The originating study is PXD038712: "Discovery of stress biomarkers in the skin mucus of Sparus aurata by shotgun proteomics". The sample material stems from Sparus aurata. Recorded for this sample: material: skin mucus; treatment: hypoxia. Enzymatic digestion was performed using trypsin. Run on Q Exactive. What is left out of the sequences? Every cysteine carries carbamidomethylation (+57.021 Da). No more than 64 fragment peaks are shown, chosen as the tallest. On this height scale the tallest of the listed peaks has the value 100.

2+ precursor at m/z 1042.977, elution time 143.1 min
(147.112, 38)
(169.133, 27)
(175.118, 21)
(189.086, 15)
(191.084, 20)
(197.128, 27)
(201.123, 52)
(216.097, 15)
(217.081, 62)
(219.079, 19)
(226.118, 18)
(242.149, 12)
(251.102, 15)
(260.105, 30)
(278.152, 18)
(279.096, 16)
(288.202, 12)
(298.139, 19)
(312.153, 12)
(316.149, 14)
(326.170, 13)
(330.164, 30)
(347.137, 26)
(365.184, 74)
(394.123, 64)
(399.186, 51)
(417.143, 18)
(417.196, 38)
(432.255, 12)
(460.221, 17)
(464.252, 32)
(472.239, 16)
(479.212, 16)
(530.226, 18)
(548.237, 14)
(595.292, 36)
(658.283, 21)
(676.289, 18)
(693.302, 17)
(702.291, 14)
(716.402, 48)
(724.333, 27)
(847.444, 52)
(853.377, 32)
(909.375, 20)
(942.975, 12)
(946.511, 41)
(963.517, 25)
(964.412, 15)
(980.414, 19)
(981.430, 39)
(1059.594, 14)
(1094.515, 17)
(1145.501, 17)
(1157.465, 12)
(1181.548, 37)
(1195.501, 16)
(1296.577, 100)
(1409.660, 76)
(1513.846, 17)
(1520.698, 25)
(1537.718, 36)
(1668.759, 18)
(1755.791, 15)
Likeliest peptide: TDLSMQIDSLQEEMVSMK
ID confidence: very high
Alternative assignments: none in contention
Elemental formula: C85H145N21O33S3 | Calculated mass: 2083.9476 Da | Intensity explained: 65% | Protein match: Keratin, type I cytoskeletal 13-like (LOC115576003, A0A671WE89) | Location: 219-236 | Taxon: Sparus aurata | Stretches of unproven order: T1-D2
Labelled peaks: 147.112 -> y1+, 189.086 -> a2+, 191.084 -> int(SM-CO), 201.123 -> int(LS), 217.081 -> b2+, 219.079 -> int(SM), 242.149 -> int(QI), 260.105 -> int(MQ), 278.152 -> y2+, 298.139 -> int(DLS-H2O), 312.153 -> b3-H2O+, 316.149 -> int(DLS), 330.164 -> b3+, 347.137 -> int(SMQ), 365.184 -> y3+, 399.186 -> b4-H2O+, 417.196 -> b4+, 460.221 -> int(LSMQ), 464.252 -> y4+, 530.226 -> b5-H2O+, 548.237 -> b5+, 595.292 -> y5+, 658.283 -> b6-H2O+, 676.289 -> b6+, 724.333 -> y6+, 853.377 -> y7+, 964.412 -> y8-NH3+, 981.430 -> y8+, 1094.515 -> y9+, 1181.548 -> y10+, 1296.577 -> y11+, 1409.660 -> y12+, 1520.698 -> y13-NH3+, 1537.718 -> y13+, 1668.759 -> y14+, 1755.791 -> y15+